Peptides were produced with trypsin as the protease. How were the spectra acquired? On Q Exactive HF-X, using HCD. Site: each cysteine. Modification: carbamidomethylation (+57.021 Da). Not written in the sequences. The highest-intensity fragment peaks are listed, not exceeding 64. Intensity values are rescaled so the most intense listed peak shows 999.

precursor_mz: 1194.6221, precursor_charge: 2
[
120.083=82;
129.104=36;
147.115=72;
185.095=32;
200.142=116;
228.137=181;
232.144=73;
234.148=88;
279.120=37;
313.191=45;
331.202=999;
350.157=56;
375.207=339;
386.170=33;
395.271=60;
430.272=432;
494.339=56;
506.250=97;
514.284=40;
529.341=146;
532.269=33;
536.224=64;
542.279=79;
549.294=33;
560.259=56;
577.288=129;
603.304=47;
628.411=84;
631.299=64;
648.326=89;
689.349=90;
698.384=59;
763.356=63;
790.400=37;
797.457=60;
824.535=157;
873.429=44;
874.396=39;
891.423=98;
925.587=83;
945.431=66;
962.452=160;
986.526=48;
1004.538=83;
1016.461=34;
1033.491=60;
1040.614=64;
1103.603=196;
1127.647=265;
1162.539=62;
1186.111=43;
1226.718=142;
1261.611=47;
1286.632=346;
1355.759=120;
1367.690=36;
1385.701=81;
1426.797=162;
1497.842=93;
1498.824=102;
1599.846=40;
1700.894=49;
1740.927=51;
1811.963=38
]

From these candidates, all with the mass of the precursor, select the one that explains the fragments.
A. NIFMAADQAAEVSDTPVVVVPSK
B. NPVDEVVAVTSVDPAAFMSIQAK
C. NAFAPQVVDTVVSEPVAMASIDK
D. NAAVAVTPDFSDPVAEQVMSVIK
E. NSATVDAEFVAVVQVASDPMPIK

Result: A, NIFMAADQAAEVSDTPVVVVPSK. The b and y ion matches total 26 for A, 1 for B, 1 for C, 3 for D and 1 for E.

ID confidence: confident
Assigned peaks:
mz,ion
331.202,y3
430.272,y4
375.207,b3
1127.647,y11
228.137,b2
1426.797,y14
962.452,b9
824.535,y8
529.341,y5
1226.718,y12
577.288,b5
1355.759,y13
200.142,a2
891.423,b8
506.250,b4
1497.842,y15
648.326,b6
234.148,y2
628.411,y6
925.587,y9
120.083,immonium F
147.115,y1
945.431,b9-NH3
1040.614,y10
631.299,b6-NH3
763.356,b7
1162.539,b11
1033.491,b10
395.271,PVVV internal
494.339,PVVVV internal
350.157,FMA internal
560.259,b5-NH3
1740.927,y17
1261.611,b12
313.191,y3-H2O
1186.111,precursor-NH3++
874.396,b8-NH3
1811.963,y18
279.120,FM internal
129.104,y1-H2O
1016.461,b10-NH3
549.294,a5
386.170,AADQ internal
185.095,PS internal